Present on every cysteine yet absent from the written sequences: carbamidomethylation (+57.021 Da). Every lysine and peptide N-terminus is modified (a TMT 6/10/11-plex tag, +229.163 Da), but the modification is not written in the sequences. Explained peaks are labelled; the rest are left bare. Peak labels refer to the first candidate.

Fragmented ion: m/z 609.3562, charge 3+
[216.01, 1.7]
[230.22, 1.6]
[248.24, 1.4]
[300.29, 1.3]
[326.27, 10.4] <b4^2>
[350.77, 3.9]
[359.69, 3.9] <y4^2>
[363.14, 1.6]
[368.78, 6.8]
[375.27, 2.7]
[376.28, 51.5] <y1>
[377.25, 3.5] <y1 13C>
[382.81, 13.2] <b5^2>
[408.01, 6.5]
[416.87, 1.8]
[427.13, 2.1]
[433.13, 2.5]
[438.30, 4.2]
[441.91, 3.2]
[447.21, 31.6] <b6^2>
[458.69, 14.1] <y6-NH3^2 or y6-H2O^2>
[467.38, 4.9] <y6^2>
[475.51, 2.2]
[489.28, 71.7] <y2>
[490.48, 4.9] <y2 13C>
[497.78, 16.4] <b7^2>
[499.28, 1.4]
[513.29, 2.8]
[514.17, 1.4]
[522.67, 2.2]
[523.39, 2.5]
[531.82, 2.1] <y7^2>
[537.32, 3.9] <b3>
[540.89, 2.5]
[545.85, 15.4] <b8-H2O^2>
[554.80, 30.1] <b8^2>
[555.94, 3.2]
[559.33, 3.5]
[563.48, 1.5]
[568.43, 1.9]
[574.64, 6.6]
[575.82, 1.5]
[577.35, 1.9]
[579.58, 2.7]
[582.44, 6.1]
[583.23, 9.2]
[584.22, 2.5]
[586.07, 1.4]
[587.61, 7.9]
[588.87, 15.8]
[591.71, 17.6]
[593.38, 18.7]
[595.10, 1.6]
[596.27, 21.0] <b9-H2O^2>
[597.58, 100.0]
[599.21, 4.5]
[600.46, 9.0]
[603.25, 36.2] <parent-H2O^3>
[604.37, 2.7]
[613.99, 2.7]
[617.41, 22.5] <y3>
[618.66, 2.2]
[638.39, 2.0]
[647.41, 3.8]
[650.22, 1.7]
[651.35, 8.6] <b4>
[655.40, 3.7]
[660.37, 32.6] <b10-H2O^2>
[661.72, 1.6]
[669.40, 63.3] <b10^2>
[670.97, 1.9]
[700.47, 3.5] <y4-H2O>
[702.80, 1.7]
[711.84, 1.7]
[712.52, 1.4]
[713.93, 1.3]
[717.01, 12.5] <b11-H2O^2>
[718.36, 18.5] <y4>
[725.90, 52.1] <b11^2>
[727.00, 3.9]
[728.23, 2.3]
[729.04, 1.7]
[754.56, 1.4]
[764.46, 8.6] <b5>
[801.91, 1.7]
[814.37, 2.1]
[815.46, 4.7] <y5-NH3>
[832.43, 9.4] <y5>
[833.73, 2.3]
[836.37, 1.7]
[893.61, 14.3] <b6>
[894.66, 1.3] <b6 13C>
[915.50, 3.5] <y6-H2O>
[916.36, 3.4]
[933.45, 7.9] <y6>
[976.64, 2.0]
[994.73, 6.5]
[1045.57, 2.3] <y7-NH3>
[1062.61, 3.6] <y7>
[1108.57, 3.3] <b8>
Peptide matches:
  AHVNIETNTQLK: 99%
Matched intensity: 65%
Bonds covered: 9 of 11
Protein: Protein transport protein SEC23 (PAPYR_9636, A0ABQ8UF08)
Precursor neutral mass: 1825.047 Da
Order taken from the database: A1-V3

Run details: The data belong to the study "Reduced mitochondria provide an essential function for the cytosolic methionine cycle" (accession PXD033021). Sample: Paratrimastix pyriformis. Experimental condition: material: cells; tmt channels: differential centrifugation subcellular fractions (LOPIT). The digest was prepared with trypsin. Instrument = Orbitrap Fusion; fragmentation = CID. Expect fragment mass errors of up to 0.5 m/z.